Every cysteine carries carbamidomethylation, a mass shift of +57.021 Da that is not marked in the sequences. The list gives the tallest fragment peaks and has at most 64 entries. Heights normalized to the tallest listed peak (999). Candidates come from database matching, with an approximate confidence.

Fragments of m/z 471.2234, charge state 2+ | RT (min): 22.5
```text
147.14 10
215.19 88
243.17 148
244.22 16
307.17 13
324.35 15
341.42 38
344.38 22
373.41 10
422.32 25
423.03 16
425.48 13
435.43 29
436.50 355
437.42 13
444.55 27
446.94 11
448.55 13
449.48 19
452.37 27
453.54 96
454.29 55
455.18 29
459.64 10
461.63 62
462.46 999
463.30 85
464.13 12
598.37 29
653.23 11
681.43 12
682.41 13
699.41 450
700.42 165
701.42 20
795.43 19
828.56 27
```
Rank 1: LETQYCK
Confidence in the match: 0.99
Elemental formula: C40H64N10O14S | Calculated monoisotopic mass: 940.4324 Da | Mass error: -0.2 ppm | Intensity explained: 67% | Taxon: Mus musculus | Precursor neutral mass: 940.432 Da | Stretches of unproven order: Q4-C6
Identified fragments: a2 = 215.19 | b2 = 243.17 | y5-H2O^2+ = 341.42 | b3 = 344.38 | y3-H2O = 452.37 | p-H2O^2+ = 462.46 | y4 = 598.37 | y5 = 699.41 | y5 isotope = 700.42 | b6 = 795.43 | y6 = 828.56

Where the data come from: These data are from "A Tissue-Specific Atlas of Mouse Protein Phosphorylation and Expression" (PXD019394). The sample originates from Mus musculus. Protease used: trypsin. Fragmentation by CID; spectra measured on LTQ Orbitrap. Fragment masses are of low resolution, good to about 0.5 m/z.